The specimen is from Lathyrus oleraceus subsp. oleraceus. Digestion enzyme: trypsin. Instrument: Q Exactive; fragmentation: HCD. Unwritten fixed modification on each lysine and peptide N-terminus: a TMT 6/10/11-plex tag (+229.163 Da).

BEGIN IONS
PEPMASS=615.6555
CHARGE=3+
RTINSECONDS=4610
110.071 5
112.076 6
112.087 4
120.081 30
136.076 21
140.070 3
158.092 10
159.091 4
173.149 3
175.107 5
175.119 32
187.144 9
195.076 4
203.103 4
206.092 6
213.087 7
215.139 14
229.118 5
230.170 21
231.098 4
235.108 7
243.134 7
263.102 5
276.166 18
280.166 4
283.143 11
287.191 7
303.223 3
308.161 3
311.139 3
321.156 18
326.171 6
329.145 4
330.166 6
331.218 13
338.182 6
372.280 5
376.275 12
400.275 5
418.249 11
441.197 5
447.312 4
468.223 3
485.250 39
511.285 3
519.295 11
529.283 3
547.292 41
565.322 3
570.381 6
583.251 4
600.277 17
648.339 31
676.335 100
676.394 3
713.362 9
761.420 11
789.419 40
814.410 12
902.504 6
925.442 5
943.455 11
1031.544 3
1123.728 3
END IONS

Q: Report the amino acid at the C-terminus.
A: Arginine, R.

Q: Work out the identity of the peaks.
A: 175.119 -> y1, 338.182 -> y2, 485.250 -> y3, 600.277 -> y4, 713.362 -> y5, 814.410 -> y6, 943.455 -> y7, 331.218 -> b1, 418.249 -> b2, 547.292 -> b3, 676.335 -> b4, 789.419 -> b5, 902.504 -> b6, 1031.544 -> b7, 158.092 -> y1-NH3, 321.156 -> y2-NH3, 468.223 -> y3-NH3, 583.251 -> y4-NH3, 925.442 -> y7-H2O, 529.283 -> b3-H2O, 303.223 -> a1, 519.295 -> a3, 648.339 -> a4, 761.420 -> a5, 187.144 -> internal TL-CO, 203.103 -> internal ET-CO, 213.087 -> internal ET-H2O, 215.139 -> internal TL, 229.118 -> internal LD, 231.098 -> internal ET, 235.108 -> internal DF-CO, 243.134 -> internal EL, 263.102 -> internal DF, 283.143 -> internal FY-CO, 311.139 -> internal FY, 330.166 -> internal TLD, 112.087 -> imm(R-NH3), 120.081 -> imm(F), 136.076 -> imm(Y), 230.170 -> whole tag

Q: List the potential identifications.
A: TSEELLETLDFYR (prob. 0.99)

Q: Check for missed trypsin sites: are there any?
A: Count: 0.

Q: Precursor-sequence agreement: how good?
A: Using the theoretical m/z of 615.6542, one obtains an error of +2.2 ppm.

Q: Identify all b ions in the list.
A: b1, b2, b3, b4, b5, b6 and b7.

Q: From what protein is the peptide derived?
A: Chalcone-flavonone isomerase family protein (KIW84_066406, A0A9D5ADT0, Pisum sativum), residues 72 to 84.